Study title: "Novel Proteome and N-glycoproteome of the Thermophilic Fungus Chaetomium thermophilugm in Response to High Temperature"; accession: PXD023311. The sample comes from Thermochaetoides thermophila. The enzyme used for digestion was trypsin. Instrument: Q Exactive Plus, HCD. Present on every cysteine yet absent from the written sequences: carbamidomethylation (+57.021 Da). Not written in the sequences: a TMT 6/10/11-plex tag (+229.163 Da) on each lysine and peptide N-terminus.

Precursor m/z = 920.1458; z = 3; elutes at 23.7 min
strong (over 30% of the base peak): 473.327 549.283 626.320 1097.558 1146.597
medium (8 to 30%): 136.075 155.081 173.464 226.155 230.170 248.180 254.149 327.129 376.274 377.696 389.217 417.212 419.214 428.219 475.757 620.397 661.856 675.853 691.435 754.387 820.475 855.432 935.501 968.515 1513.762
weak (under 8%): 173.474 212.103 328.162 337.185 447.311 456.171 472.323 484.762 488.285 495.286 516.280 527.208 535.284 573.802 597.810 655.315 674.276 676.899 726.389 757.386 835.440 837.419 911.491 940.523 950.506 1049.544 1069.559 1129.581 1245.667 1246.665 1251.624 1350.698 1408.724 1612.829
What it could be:
#1 AGHCVTIEPGVYVPNDEAFPK	99%
Elemental formula: C119[13C]8H194N28[15N]2O36S
Error: -1.7 ppm
Matched intensity: 88%
Species: Chaetomium thermophilum
Precursor neutral mass: 2757.416 Da
Fragment annotation: 376.274: y1 +K, 473.327: y2 +P, 620.397: y3 +F, 691.435: y4 +A, 820.475: y5 +E, 935.501: y6 +D, 1049.544: y7 +N, 1146.597: y8 +P, 573.802: y8^2, 1245.667: y9 +V, 1408.724: y10 +Y, 495.286: b3 +AGH, 655.315: b4 +C, 328.162: b4^2, 754.387: b5 +V, 377.696: b5^2, 855.432: b6 +T, 428.219: b6^2, 968.515: b7 +I, 484.762: b7^2, 1097.558: b8 +E, 549.283: b8^2, 597.810: b9^2 +P, 1251.624: b10 +G, 626.320: b10^2, 1350.698: b11 +V, 675.853: b11^2, 1513.762: b12 +Y, 757.386: b12^2, 1612.829: b13 +V, 837.419: b6-H2O, 419.214: b6-H2O^2, 950.506: b7-H2O, 475.757: b7-H2O^2, 726.389: a5, 940.523: a7, 1069.559: a8, 155.081: int PG, 212.103: int PN, 254.149: int PGV, 327.129: int PND, 417.212: int PGVY, 456.171: int PNDE, 516.280: int PGVYV, 527.208: int PNDEA, 674.276: int PNDEAF, 136.075: Y immonium, 230.170: tag ion, 1246.665: y9 iso1